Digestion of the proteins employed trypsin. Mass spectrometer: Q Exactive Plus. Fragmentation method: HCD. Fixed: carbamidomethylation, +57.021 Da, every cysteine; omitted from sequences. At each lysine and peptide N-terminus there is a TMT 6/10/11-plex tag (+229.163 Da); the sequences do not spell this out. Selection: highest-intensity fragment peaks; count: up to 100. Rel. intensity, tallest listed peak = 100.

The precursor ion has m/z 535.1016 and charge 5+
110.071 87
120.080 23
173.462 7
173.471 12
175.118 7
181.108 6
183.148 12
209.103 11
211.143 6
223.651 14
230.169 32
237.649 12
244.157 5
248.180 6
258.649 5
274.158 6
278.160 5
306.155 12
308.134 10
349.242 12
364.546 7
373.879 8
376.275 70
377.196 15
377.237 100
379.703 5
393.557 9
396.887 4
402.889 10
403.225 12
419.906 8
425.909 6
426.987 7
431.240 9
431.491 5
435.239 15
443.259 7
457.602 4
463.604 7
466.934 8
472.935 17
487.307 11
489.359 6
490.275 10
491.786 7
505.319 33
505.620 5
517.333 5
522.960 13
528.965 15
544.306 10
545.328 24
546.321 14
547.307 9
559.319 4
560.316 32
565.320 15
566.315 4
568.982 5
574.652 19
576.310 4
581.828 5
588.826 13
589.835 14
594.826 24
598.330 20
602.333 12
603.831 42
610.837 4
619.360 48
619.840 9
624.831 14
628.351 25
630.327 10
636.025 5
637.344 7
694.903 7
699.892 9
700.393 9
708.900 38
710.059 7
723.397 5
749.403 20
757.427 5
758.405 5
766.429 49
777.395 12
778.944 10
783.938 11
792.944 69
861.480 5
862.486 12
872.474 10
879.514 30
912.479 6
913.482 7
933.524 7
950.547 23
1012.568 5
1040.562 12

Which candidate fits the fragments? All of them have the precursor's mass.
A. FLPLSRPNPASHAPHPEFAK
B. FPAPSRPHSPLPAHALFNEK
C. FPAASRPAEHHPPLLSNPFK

B; FPAPSRPHSPLPAHALFNEK. Count the b and y ions that match: 2 for A, 26 for B and 3 for C.

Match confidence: secure
Identified fragments: 377.237 is b_1 | 110.071 is H immonium | 376.275 is y_1 | 792.944 is b_13^2 | 766.429 is y_4 | 619.360 is y_3 | 603.831 is b_9^2 | 708.900 is b_11^2 | 505.319 is y_2 | 230.169 is intact tag | 560.316 is b_8^2 | 879.514 is y_5 | 628.351 is y_9^2 | 545.328 is b_3 | 594.826 is b_9-H2O^2 | 120.080 is F immonium | 950.547 is y_6 | 749.403 is y_4-NH3 | 598.330 is b_15^3 | 574.652 is b_14^3 | 472.935 is b_11^3 | 528.965 is b_13^3 | 435.239 is b_10^3 | 349.242 is a_1 | 306.155 is PAH internal | 183.148 is PL-CO internal | 602.333 is y_3-NH3 | 862.486 is y_5-NH3 | 403.225 is b_9^3 13C | 783.938 is b_13-H2O^2 | 487.307 is y_2-H2O | 209.103 is AH internal | 402.889 is b_9^3 | 544.306 is y_7^2 | 490.275 is PAHAL internal | 700.393 is b_11-NH3^2 | 619.840 is y_9-NH3^2 | 699.892 is b_11-H2O^2 | 373.879 is b_8^3 | 933.524 is y_6-NH3 | 637.344 is PAHALF internal | 443.259 is b_6^2 | 491.786 is b_7^2 | 181.108 is AH-CO internal | 211.143 is PL internal | 244.157 is y_2-H2O^2 | 636.025 is b_16^3 | 861.480 is b_14^2 | 517.333 is a_3 | 757.427 is b_12^2